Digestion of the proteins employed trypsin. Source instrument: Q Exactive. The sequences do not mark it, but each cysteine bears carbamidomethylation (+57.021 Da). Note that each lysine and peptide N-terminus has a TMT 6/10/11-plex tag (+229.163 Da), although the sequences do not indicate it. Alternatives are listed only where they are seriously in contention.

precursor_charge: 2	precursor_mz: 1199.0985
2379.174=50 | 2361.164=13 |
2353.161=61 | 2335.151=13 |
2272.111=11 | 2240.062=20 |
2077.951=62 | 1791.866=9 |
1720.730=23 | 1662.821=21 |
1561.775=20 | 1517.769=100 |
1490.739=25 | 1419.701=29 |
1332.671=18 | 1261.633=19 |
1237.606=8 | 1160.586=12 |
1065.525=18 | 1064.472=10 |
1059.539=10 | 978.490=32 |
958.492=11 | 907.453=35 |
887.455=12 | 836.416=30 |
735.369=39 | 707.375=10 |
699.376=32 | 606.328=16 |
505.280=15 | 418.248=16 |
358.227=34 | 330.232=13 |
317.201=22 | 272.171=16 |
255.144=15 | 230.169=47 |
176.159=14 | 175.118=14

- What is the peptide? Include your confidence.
  STSTETAASATTTASTPAASTPR 0.99

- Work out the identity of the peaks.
  175.12 y1, 230.17 cleaved tag, 255.14 y2-NH3, 272.17 y2, 317.20 b1, 418.25 b2, 505.28 b3, 606.33 b4, 699.38 y7, 707.38 a5, 735.37 b5, 836.42 b6, 887.46 y9, 907.45 b7, 958.49 y10, 978.49 b8, 1059.54 y11, 1065.53 b9, 1160.59 y12, 1237.61 b11, 1261.63 y13, 1332.67 y14, 1419.70 y15, 1490.74 y16, 1561.78 y17, 1662.82 y18, 1791.87 y19